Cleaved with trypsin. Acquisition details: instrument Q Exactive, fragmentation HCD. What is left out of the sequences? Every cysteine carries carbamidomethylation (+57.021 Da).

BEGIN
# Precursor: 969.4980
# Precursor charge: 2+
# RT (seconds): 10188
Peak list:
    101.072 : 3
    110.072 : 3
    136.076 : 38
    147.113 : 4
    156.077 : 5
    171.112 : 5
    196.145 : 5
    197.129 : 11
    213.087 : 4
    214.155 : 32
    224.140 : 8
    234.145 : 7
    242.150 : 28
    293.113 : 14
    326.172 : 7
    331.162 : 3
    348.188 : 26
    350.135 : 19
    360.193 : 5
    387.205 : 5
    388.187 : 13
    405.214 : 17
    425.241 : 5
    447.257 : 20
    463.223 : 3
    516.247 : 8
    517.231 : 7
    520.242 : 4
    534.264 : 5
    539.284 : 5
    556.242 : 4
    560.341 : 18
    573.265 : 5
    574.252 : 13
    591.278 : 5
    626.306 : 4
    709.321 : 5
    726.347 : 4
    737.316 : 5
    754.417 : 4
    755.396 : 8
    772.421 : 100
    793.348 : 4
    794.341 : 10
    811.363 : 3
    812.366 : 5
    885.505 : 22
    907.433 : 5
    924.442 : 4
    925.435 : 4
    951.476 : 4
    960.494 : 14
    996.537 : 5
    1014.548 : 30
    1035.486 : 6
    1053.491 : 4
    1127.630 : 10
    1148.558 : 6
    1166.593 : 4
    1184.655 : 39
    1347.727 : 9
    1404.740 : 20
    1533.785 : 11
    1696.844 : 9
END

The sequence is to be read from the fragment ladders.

With a charge of 2+, the precursor at m/z 969.4980 amounts to 1936.981 Da as a neutral molecule.

The y ions, taken from the C-terminus, build up from water plus a proton (19.018):
y1 147.113: +128.095 = K
y2 234.145: +87.032 = S
y3 348.188: +114.043 = N
y4 447.257: +99.069 = V
y5 560.341: +113.084 = L/I
y7 772.421: +212.080 = a gap that fits D + P (order open)
y8 885.505: +113.084 = L/I
y9 1014.548: +129.043 = E
y10 1127.630: +113.082 = L/I
y11 1184.655: +57.025 = G
y12 1347.727: +163.072 = Y
y13 1404.740: +57.013 = G
y14 1533.785: +129.045 = E
y15 1696.844: +163.059 = Y
Taking the last y ion from MH+ leaves 241.14 = a gap that fits L/I + Q (order open)

The b-ion series, read from the N-terminus, with a start of 1.007 (one proton):
b2 242.150: +241.143 = a gap that fits L/I + Q (order open)
b3 405.214: +163.064 = Y
b? 591.278: +186.064 = a gap that fits W, or A + D, or E + G (order open)
b? 811.363: +220.085 = a gap that fits G + Y (order open)
b? 924.442: +113.079 = L/I
b? 1053.491: +129.049 = E

These singly charged ions give only part of the sequence: {241.143}YEGYGLEL{212.080}LVNSK. Any L could be I.

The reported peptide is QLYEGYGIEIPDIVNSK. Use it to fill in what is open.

Gap 241.143 -> QL (241.143)
Gap 212.080 -> PD (212.080)
Peptide mass: 1936.978 Da (calculated).

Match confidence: 99%
Peak assignments:
101.072 → a1
136.076 → immonium Y
147.113 → y1
171.112 → GI internal
213.087 → PD internal
214.155 → a2
224.140 → b2-H2O
234.145 → y2
242.150 → b2
293.113 → YE internal
326.172 → IPD internal
331.162 → y3-NH3
348.188 → y3
350.135 → YEG internal
387.205 → b3-H2O
388.187 → b3-NH3
405.214 → b3
425.241 → PDIV internal
447.257 → y4
463.223 → LYEG internal
516.247 → b4-H2O
517.231 → b4-NH3
539.284 → PDIVN internal
560.341 → y5
573.265 → b5-H2O
574.252 → b5-NH3
591.278 → b5
737.316 → b6-NH3
754.417 → y7-H2O
755.396 → y7-NH3
772.421 → y7
793.348 → b7-H2O
794.341 → b7-NH3
811.363 → b7
885.505 → y8
924.442 → b8
960.494 → prec-H2O++
996.537 → y9-H2O
1014.548 → y9
1035.486 → b9-H2O
1053.491 → b9
1127.630 → y10
1148.558 → b10-H2O
1184.655 → y11
1347.727 → y12
1404.740 → y13
1533.785 → y14
1696.844 → y15